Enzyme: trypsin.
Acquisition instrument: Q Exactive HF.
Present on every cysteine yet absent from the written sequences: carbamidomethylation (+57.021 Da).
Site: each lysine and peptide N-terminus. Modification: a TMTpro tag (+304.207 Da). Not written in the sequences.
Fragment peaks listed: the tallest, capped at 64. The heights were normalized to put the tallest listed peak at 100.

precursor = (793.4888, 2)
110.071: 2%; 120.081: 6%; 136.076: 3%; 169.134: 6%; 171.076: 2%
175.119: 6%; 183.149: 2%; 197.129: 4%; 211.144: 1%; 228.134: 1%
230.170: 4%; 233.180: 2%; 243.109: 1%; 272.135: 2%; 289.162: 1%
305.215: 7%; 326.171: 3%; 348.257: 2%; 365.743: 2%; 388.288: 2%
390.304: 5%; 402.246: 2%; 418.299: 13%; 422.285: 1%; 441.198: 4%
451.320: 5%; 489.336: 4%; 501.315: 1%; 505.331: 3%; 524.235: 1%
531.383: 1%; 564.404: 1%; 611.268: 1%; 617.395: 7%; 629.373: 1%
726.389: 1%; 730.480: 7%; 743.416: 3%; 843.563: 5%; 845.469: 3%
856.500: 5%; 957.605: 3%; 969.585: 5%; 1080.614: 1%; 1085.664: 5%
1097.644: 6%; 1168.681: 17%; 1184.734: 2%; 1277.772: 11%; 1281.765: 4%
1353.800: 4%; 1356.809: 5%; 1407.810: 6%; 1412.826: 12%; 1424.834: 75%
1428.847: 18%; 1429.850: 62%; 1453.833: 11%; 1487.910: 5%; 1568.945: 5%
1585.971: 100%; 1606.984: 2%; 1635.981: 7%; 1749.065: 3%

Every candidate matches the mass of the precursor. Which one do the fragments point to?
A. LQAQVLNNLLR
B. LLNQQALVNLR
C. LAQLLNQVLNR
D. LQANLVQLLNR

C fits best. Match counts for b and y ions: 7 for A, 8 for B, 18 for C and 8 for D.

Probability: 0.99
Peak annotations: 175.119 [y(1)], 272.135 [y(2)-NH3], 289.162 [y(2)], 305.215 [tag ion], 390.304 [a(1)], 402.246 [y(3)], 418.299 [b(1)], 489.336 [b(2)], 501.315 [y(4)], 617.395 [b(3)], 629.373 [y(5)], 726.389 [y(6)-NH3], 730.480 [b(4)], 743.416 [y(6)], 843.563 [b(5)], 856.500 [y(7)], 957.605 [b(6)], 969.585 [y(8)], 1080.614 [y(9)-NH3], 1085.664 [b(7)], 1097.644 [y(9)], 1168.681 [y(10)], 1184.734 [b(8)], 1585.971 [p]